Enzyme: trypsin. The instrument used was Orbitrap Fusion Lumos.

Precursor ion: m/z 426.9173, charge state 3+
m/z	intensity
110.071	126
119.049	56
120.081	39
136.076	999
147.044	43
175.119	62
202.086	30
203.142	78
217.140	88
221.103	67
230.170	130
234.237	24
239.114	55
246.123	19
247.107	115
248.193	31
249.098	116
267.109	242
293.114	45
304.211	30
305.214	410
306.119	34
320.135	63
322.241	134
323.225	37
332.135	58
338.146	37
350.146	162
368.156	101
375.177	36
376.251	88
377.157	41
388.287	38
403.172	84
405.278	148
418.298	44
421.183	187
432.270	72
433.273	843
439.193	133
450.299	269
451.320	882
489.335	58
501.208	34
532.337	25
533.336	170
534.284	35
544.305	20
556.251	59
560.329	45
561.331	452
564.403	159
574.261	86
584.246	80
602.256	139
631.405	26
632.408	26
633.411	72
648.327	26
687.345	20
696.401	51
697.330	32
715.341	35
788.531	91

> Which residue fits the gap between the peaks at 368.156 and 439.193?
A gap of 71.037 fits alanine (A), residue mass 71.037.

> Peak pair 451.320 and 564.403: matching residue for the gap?
gap=113.083; residue=leucine or isoleucine (L/I); residue mass=113.084

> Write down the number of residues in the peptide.
Length: 8 residues.

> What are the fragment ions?
m/z 451.32: y1 +K[+304.2071]
m/z 564.40: y2 +I
m/z 267.11: b2 +EH
m/z 368.16: b3 +T
m/z 439.19: b4 +A
m/z 602.26: b5 +Y
m/z 715.34: b6 +L
m/z 249.10: b2-H2O
m/z 350.15: b3-H2O
m/z 421.18: b4-H2O
m/z 584.25: b5-H2O
m/z 697.33: b6-H2O
m/z 239.11: a2
m/z 574.26: a5
m/z 687.35: a6
m/z 110.07: immonium H
m/z 136.08: immonium Y
m/z 305.21: tag ion

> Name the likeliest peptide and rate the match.
1) EHTAYLIK[+304.2071] - 99%

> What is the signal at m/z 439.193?
The m/z 439.193 peak is b4, meaning the first 4 residues (EHTA), charge 1+.